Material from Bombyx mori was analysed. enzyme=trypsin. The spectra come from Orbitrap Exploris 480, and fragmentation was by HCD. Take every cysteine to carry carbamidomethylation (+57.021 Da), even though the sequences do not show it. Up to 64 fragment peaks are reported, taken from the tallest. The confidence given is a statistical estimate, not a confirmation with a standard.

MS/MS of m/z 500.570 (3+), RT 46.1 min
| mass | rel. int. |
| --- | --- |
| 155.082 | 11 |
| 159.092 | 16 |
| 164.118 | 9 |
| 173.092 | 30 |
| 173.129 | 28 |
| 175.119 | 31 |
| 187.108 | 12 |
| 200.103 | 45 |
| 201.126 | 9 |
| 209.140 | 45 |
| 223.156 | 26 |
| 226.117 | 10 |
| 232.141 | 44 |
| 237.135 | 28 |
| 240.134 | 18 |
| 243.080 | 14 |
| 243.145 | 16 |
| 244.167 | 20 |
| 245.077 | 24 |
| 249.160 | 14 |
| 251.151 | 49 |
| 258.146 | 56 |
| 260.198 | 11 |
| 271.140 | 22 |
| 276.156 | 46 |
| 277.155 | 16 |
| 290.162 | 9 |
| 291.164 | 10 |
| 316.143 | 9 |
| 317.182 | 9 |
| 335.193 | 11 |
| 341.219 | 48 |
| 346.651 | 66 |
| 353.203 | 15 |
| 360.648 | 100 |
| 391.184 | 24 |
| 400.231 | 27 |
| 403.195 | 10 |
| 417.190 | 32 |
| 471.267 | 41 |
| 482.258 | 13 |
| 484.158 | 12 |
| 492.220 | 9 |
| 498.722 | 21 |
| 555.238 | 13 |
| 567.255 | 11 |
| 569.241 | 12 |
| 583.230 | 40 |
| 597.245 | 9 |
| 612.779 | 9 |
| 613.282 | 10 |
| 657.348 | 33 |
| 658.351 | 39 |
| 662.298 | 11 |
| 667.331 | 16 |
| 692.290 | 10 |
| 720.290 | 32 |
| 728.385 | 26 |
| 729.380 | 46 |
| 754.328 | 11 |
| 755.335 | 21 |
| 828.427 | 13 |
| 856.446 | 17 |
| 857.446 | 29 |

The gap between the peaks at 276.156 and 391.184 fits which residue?
For a gap of 115.028, the match is asparagine (N) with deamidation, with residue mass 115.027.

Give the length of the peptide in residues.
12 residues.

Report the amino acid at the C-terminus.
Lysine, symbol K.

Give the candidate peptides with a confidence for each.
1. HVDCAHIYLN[+0.9840]EK - confident

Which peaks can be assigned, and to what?
360.648 b6++ | 258.146 y2-H2O | 276.156 y2 | 209.140 a2 | 583.230 b5 | 720.290 b6 | 417.190 b7++ | 237.135 b2 | 391.184 y3 | 498.722 b8++ | 667.331 y5 | 555.238 a5 | 484.158 int. DCAH | 692.290 a6 | 613.282 b10++ isotope | 612.779 b10++

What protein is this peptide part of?
NADP-dependent oxidoreductase domain-containing protein (A0A8R2ALZ1), residues 44 to 55; the same sequence is also encoded elsewhere (other genes: 1).

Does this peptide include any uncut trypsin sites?
No.

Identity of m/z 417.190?
The identity of the m/z 417.190 peak is b7++: the first 7 residues (HVDCAHI), charge 2+.